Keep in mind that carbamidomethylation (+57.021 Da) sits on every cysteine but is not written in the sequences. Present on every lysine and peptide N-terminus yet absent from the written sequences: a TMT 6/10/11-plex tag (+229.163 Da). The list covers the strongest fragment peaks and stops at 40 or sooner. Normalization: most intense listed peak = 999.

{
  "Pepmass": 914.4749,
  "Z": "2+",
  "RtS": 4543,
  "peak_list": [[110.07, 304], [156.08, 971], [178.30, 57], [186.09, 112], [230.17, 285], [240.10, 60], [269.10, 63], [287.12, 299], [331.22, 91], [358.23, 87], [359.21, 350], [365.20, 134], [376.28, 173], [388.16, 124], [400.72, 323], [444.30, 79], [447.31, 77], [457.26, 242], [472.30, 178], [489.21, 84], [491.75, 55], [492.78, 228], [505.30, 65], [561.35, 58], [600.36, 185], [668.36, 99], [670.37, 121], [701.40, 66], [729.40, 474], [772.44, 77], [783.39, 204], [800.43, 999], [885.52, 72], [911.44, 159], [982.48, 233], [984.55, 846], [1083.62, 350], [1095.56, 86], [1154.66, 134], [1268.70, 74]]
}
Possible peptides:
* EIQEAIAVANATTMH (confidence 99%)
PTMs: only the fixed ones
Formula: C75[13C]4H131N20[15N]O26S
Monoisotopic mass: 1826.9399 Da
Mass error: -2.6 ppm
Share of listed intensity explained: 70%
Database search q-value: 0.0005
Taxon: Mus musculus
Assigned peaks: y1 = 156.08, y2 = 287.12, y3 = 388.16, y4 = 489.21, b1 = 359.21, b2 = 472.30, b3 = 600.36, b4 = 729.40, b5 = 800.43, b7 = 984.55, b8 = 1083.62, b9 = 1154.66, b10 = 1268.70, a1 = 331.22, a2 = 444.30, a4 = 701.40, a5 = 772.44, internal-AN = 186.09, Imm-H = 110.07, tag ion = 230.17

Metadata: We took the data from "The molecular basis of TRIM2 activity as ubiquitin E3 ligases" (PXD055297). Species listed for the study: Homo sapiens and Mus musculus. Conditions of this sample: method: TMT isobaric labelling, high pH reversed-phase fractionation, nanoLC-MS/MS DDA; fraction: fraction 10. Protein cleavage by trypsin. Fragmentation was done with HCD.